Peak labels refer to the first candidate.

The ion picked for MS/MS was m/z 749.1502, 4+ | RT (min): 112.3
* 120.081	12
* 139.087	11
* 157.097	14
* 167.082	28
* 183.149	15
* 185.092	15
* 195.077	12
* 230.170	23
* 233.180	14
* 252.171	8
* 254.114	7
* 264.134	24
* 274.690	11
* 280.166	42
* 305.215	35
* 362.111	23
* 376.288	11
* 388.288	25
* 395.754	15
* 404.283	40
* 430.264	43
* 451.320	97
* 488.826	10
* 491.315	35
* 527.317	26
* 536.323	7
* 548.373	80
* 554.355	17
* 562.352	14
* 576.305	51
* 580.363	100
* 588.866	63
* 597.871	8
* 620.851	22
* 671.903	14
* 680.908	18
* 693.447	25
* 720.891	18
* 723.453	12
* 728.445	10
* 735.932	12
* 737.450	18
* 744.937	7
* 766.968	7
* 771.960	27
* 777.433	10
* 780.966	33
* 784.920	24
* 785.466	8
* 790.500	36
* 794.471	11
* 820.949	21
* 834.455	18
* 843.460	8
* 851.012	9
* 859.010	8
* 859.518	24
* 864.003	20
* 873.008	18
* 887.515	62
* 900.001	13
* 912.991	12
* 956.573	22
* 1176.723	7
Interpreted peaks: 451.32 y1; 580.36 y2; 693.45 y3; 790.50 y4; 395.75 y4 2+; 576.31 y7 2+; 404.28 b1; 491.32 b2; 554.36 b5 2+; 562.35 y2-H2O; 859.52 y5-H3PO4; 430.26 y5-H3PO4 2+; 956.57 y6-H3PO4; 527.32 y7-H3PO4 2+; 1176.72 b6-H3PO4; 588.87 b6-H3PO4 2+; 680.91 b8-H3PO4 2+; 720.89 b8-H2O 2+; 737.45 b9-H3PO4 2+; 777.43 b9-H2O 2+; 780.97 b10-H3PO4 2+; 820.95 b10-H2O 2+; 873.01 b12-H3PO4 2+; 912.99 b12-H2O 2+; 376.29 a1; 157.10 int(SP-CO); 167.08 int(SP-H2O); 185.09 int(SP); 362.11 int(PPS[Phospho]); 305.22 cleaved tag
Peptide call: [TMTpro]-VSPSK[TMTpro]S[Phospho]PSLSPSPPS[Phospho]PLEK[TMTpro] - 0.80; or [TMTpro]-VSPSK[TMTpro]SPS[Phospho]LSPSPPS[Phospho]PLEK[TMTpro] - 0.15
Positional isomers that this scan does not fully resolve.
Organism: Homo sapiens | Observed mass: 2992.572 Da

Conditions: Sample origin: Homo sapiens. Sample details: material: cortical organoids. The digest was prepared with trypsin. Instrument = Orbitrap Fusion Lumos; fragmentation = HCD.